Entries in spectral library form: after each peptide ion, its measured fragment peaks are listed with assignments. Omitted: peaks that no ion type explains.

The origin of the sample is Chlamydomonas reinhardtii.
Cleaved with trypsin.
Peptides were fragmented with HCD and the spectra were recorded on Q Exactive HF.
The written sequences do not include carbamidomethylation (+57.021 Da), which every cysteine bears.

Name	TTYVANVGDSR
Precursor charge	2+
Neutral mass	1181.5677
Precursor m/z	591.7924
m/z|relative abundance|label
112.087|4|Imm-R-NH3
129.102|18|internal VG-CO
136.076|100|Imm-Y
157.097|6|internal VG
158.093|5|y1-NH3
175.107|23|a2
175.122|8|y1
185.092|14|b2-H2O
203.103|20|b2
235.144|20|internal YV-CO
262.151|50|y2
263.139|5|internal YV
348.155|27|b3-H2O
366.166|6|b3
434.198|12|y4
533.266|7|y5
647.311|17|y6
718.348|55|y7
817.420|26|y8
980.482|25|y9
Conf.: secure, 99%

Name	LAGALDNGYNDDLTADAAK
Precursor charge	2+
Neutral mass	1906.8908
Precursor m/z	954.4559
m/z|relative abundance|label
129.102|31|y1-H2O
147.112|43|y1
185.129|26|b2
242.149|100|b3
285.193|35|a4
313.186|64|b4
404.214|31|y4
475.253|36|y5
576.290|29|y6
1033.481|50|y10
1482.619|28|y14
Conf.: secure, 99%